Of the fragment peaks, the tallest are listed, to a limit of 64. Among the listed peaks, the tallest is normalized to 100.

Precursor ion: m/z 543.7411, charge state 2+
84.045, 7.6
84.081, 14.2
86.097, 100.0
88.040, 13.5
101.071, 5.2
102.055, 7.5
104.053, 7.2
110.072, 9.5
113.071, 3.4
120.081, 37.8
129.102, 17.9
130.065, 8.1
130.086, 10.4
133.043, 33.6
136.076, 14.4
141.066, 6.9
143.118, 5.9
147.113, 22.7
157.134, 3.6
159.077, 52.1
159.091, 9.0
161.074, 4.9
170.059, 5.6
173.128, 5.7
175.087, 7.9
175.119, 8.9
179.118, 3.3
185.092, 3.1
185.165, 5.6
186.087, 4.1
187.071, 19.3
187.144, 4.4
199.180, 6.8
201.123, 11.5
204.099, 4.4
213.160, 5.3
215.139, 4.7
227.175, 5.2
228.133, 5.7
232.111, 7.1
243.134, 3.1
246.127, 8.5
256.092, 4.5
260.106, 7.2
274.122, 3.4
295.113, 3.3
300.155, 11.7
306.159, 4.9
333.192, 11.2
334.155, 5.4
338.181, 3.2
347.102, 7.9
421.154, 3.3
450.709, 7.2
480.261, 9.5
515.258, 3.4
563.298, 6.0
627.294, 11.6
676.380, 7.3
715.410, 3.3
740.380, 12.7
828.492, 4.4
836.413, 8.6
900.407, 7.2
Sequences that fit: {"DAC[Carbamidomethyl]LM[Oxidation]FWK": "99%"}
Modifications: carbamidomethylation on C3 and oxidation on M5 | Chemical formula: C49H71N11O13S2 | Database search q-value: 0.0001 | Protein match: Alpha-11 giardin (GL50803_0017153, E2RTU4) | Protein positions: 297-304 | Precursor neutral mass: 1085.468 Da | Residues whose order the peaks leave open: D1-A2
Fragment ions: immonium K-17 (84.081) | immonium L/I (86.097) | a1 (88.040) | immonium M (104.053) | immonium F (120.081) | y1-18 (129.102) | y1-17 (130.086) | immonium C(cam) (133.043) | y1 (147.113) | a2 (159.077) | immonium W (159.091) | b2 (187.071) | internal-C[Carbamidomethyl]L-28 (246.127) | internal-C[Carbamidomethyl]L (274.122) | internal-M[Oxidation]F (295.113) | internal-FW-28 (306.159) | y2 (333.192) | internal-FW (334.155) | b3 (347.102) | internal-C[Carbamidomethyl]LM[Oxidation] (421.154) | y6(2+) (450.709) | y3 (480.261) | y4-64 (563.298) | y4 (627.294) | y5-64 (676.380) | y5 (740.380) | y6-64 (836.413) | y6 (900.407)

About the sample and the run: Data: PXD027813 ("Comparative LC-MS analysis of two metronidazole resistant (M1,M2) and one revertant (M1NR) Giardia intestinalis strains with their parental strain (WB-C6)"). Sample from Giardia lamblia ATCC 50803. The sample: material: trophozoite cells; medium: TYI-S-33; strain: WB-C6; genotype: parental, metronidazole sensitive. Protease used: trypsin. The peptide ions were fragmented by HCD; the mass spectrometer was Q Exactive Plus.